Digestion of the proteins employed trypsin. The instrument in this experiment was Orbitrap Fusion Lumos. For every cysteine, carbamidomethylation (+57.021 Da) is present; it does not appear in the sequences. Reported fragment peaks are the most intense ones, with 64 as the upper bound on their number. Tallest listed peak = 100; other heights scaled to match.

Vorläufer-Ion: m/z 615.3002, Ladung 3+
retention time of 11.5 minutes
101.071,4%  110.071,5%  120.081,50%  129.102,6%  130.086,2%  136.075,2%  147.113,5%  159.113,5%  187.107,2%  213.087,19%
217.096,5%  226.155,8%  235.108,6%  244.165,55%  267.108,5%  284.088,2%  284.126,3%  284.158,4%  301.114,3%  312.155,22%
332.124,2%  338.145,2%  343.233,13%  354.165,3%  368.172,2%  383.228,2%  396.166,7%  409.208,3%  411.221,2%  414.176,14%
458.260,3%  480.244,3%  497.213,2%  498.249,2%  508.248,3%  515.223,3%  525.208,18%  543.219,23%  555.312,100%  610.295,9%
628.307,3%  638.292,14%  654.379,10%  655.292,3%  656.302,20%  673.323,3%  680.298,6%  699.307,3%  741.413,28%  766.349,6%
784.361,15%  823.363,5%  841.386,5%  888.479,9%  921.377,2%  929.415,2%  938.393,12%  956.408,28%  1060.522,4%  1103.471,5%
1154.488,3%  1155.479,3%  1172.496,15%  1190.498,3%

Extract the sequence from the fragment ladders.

The uncharged mass of the precursor at m/z 615.3002 (3+) is 1842.879 Da.

y ladder (C-terminus first), start = water + proton (19.018):
y1 147.113: +128.095 = K
y2 244.165: +97.052 = P
y3 343.233: +99.068 = V
y4 458.260: +115.027 = D
y5 555.312: +97.052 = P
y6 654.379: +99.067 = V
y7 741.413: +87.034 = S
y8 888.479: +147.066 = F
y10 1060.522: +172.043 = a gap that fits D + G (order open)
Step from the final y ion to the whole peptide (MH+): 783.36 = a stretch of undetermined residues

b fragments, read from the N-terminus, starting with one proton (1.007):
b? 414.176: +413.169 = a stretch of undetermined residues
b? 543.219: +129.043 = E
b? 656.302: +113.083 = L/I
b? 784.361: +128.059 = Q
b? 841.386: +57.025 = G
b? 956.408: +115.022 = D
b? 1103.471: +147.063 = F
b? 1190.498: +87.027 = S

Putting the steps together: <gap 413.169>ELQGDFSVPDVPK. This is not a full sequence. Each L may be isoleucine.

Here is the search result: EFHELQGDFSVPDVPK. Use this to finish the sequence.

- EFH: calculated 413.170, observed 413.169
The whole peptide comes to 1842.879 Da, against 1842.879 measured.

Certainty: confident
Marked peaks: 101.071 = immonium Q; 110.071 = immonium H; 120.081 = immonium F; 129.102 = y1-H2O; 130.086 = y1-NH3; 147.113 = y1; 159.113 = internal SV-CO; 187.107 = internal SV; 213.087 = internal PD; 217.096 = internal FS-H2O; 226.155 = y2-H2O; 235.108 = internal FS; 244.165 = y2; 267.108 = internal HE; 284.158 = internal SVP; 301.114 = internal QGD; 312.155 = internal VPD; 343.233 = y3; 396.166 = b3-H2O; 409.208 = internal PDVP; 411.221 = internal VPDV; 414.176 = b3; 458.260 = y4; 508.248 = internal HELQ; 515.223 = a4; 525.208 = b4-H2O; 543.219 = b4; 555.312 = y5; 628.307 = a5; 638.292 = b5-H2O; 654.379 = y6; 656.302 = b5; 741.413 = y7; 766.349 = b6-H2O; 784.361 = b6; 823.363 = b7-H2O; 841.386 = b7; 888.479 = y8; 938.393 = b8-H2O; 956.408 = b8; 1060.522 = y10; 1103.471 = b9; 1172.496 = b10-H2O; 1190.498 = b10